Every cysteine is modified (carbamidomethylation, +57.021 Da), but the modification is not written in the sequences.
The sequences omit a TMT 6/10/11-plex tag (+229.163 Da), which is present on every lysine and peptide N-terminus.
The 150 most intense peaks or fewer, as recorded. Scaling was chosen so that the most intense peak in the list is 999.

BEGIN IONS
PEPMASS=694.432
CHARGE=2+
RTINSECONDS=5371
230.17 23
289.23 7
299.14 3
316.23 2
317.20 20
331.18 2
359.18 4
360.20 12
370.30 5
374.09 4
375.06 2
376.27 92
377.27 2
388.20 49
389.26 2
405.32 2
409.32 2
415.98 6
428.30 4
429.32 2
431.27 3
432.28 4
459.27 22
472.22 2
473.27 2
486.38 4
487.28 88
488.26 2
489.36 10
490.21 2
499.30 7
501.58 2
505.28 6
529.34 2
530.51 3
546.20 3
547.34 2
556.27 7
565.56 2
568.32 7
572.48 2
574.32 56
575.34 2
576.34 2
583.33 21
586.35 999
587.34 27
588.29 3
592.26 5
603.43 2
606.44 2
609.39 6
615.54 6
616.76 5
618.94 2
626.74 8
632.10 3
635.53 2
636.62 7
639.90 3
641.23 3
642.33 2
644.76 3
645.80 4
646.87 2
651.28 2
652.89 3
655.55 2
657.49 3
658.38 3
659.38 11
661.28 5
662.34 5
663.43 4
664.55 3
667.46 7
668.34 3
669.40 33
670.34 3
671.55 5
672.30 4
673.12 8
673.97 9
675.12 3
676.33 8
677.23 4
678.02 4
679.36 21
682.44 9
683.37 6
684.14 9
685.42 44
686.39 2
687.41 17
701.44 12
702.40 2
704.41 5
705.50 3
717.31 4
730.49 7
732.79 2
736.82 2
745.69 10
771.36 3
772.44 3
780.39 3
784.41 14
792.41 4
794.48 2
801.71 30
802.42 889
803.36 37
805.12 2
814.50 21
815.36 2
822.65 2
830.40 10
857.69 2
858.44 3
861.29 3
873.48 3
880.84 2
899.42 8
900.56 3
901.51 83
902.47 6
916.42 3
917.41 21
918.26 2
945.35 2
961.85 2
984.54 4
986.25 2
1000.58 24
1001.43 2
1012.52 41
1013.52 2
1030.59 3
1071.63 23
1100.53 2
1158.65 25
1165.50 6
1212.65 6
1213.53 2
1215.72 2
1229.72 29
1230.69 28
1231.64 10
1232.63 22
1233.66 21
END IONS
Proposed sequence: SAVSLDPIK
Confidence: 0.99
Other contenders: none
Formula: C57[13C]8H112N12[15N]2O18 | Theoretical neutral mass: 1386.8488 Da | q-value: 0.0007 | Source protein: Serine-threonine kinase receptor-associated protein (STRAP, Q9Y3F4) | Taxon: Homo sapiens | Neutral mass: 1386.849 Da
Marked peaks: y3 = 586.35; b6 = 802.42; y1 = 376.27; b3 = 487.28; y6 = 901.51; b4 = 574.32; b2 = 388.20; precursor-H2O++ = 685.42; b8 = 1012.52; b6 M+1 = 803.36; b5-H2O = 669.40; y3 M+1 = 587.34; y7 = 1000.58; y8 = 1071.63; a3 = 459.27; y5 = 814.50; y6 M+1 = 902.47; b5-H2O M+1 = 670.34; y7 M+1 = 1001.43; b2 M+1 = 389.26; y1 M+1 = 377.27; b3 M+1 = 488.26; b4 M+1 = 575.34; b8 M+1 = 1013.52; y5 M+1 = 815.36

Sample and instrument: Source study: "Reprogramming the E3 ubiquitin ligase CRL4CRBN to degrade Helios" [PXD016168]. Organism: Homo sapiens. Sample conditions: run type: fraction series; strain: Jurkat; material: cells; health: T-cell acute lymphoblastic leukemia cell line; time: 4 hours; tmt channels: vehicle (DMSO) x3, ALV1 1 µM, ALV2 1 µM; fraction: 5. The sample was digested using trypsin. The mass spectrometer used was Orbitrap Fusion Lumos, with CID as the fragmentation method. Fragments were measured at unit resolution, so match them within 0.5 m/z.